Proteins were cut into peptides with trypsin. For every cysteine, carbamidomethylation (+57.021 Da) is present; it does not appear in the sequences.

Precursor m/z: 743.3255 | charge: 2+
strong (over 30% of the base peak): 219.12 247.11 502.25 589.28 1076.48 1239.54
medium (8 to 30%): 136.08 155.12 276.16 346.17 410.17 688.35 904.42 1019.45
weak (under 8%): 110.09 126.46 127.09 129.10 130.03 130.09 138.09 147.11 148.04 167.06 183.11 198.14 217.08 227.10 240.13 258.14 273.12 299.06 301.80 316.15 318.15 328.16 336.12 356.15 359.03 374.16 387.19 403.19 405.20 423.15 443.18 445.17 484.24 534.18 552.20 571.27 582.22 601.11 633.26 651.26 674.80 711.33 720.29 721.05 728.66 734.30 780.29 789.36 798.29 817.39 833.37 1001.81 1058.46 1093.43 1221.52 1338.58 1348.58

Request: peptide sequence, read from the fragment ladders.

A neutral mass of 1484.636 Da follows from the precursor at m/z 743.3255 with charge 2+.

Starting from water plus a proton (19.018), the y series reads from the C-terminus:
y1 147.11: +128.09 = K
y2 276.16: +129.05 = E
y3 405.20: +129.04 = E
y4 502.25: +97.05 = P
y5 589.28: +87.03 = S
y6 688.35: +99.07 = V
y7 817.39: +129.04 = E
y8 904.42: +87.03 = S
y9 1019.45: +115.03 = D
y10 1076.48: +57.03 = G
y11 1239.54: +163.06 = Y
End of the y ladder to MH+: 246.10 = a gap that could be M(+15.99) + V

Series: b; read from: N-terminus; start: a proton (1.007):
b2 247.11: +246.10 = a gap that could be M(+15.99) + V
b3 410.17: +163.06 = Y
b5 582.22: +172.05 = a gap that could be D + G
b7 798.29: +216.07 = a gap that could be D + T, or E + S

From these steps alone: <gap 246.10>YGDSEVSPEEK.

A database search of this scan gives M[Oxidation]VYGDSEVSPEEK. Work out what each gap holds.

The gap of 246.10 is M[Oxidation]V, calculated 246.104.
Total: 1484.634 Da calculated, 1484.636 Da from the precursor.

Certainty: secure
Labelled peaks: 147.11 [y1 +K]; 276.16 [y2 +E]; 405.20 [y3 +E]; 502.25 [y4 +P]; 589.28 [y5 +S]; 688.35 [y6 +V]; 817.39 [y7 +E]; 904.42 [y8 +S]; 1019.45 [y9 +D]; 1076.48 [y10 +G]; 1239.54 [y11 +Y]; 247.11 [b2 +M[Oxidation]V]; 410.17 [b3 +Y]; 582.22 [b5 +GD]; 798.29 [b7 +SE]; 129.10 [y1-18]; 130.09 [y1-17]; 258.14 [y2-18]; 387.19 [y3-18]; 484.24 [y4-18]; 571.27 [y5-18]; 1058.46 [y10-18]; 1221.52 [y11-18]; 183.11 [b2-64]; 346.17 [b3-64]; 403.19 [b4-64]; 734.30 [b7-64]; 780.29 [b7-18]; 833.37 [b8-64]; 219.12 [a2]; 711.33 [parent-64(2+)]; 217.08 [internal SE]; 227.10 [internal PE]; 316.15 [internal SEV]; 336.12 [internal YGD]; 356.15 [internal PEE]; 423.15 [internal YGDS]; 443.18 [internal SPEE]; 136.08 [immonium Y]